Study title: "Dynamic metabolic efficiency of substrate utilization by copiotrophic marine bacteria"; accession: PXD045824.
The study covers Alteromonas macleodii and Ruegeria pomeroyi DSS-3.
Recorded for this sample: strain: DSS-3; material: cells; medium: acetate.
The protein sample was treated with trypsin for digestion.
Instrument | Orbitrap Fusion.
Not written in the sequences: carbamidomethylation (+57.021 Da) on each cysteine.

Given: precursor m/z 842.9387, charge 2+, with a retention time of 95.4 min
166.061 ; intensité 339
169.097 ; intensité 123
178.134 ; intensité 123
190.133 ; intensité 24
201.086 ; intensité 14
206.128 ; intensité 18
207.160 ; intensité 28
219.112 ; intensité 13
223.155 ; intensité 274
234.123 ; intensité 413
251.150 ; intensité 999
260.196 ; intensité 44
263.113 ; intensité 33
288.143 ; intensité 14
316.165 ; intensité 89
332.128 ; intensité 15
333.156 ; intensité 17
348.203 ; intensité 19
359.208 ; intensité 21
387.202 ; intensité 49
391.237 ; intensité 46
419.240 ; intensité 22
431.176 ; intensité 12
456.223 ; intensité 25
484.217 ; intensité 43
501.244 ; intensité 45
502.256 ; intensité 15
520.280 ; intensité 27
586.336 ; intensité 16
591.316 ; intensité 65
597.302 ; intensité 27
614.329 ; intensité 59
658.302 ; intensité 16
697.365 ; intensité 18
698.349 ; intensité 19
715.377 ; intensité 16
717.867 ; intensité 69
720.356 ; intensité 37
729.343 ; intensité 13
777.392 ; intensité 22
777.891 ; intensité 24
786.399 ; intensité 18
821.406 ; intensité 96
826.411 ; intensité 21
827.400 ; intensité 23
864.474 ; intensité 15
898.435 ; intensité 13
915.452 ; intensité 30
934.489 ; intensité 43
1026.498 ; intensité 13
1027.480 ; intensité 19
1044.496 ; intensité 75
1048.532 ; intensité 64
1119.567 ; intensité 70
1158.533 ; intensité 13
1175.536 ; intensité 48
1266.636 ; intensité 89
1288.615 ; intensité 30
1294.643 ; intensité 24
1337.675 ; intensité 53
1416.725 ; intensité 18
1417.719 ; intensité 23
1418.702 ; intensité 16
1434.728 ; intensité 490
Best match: LHPAFANLTEAEMIK
Certainty: 99%
Not ruled out: none
PTMs: none; Elemental formula: C76H121N19O22S; Calculated monoisotopic mass: 1683.8654 Da; Intensity explained: 67%; Bonds covered: 13 of 14; From protein: TRAP transporter solute receptor, TAXI family (SPO2187, Q5LRE3); Position in protein: 297-311; Species: Ruegeria pomeroyi; Neutral mass: 1683.863 Da; Order not shown by the fragments: I14-K15
Labelled peaks:
  251.150 b2
  1434.728 y13
  223.155 a2
  169.097 int. PA
  821.406 y7
  1266.636 y11
  316.165 int. PAF
  1119.567 y10
  717.867 y13^2
  591.316 y5
  1048.532 y9
  614.329 int. PAFANL
  1337.675 y12
  387.202 int. PAFA
  391.237 y3
  501.244 int. PAFAN
  260.196 y2
  934.489 y8
  720.356 y6
  520.280 y4
  1294.643 b12
  777.891 y14-17^2
  1417.719 y13-18 iso1
  777.392 y14-18^2
  419.240 b4
  348.203 b3
  1416.725 y13-18
  786.399 y14^2
  333.156 int. FAN
  332.128 int. AEM
  864.474 b8
  201.086 int. EA
  219.112 int. AF
  431.176 int. TEAE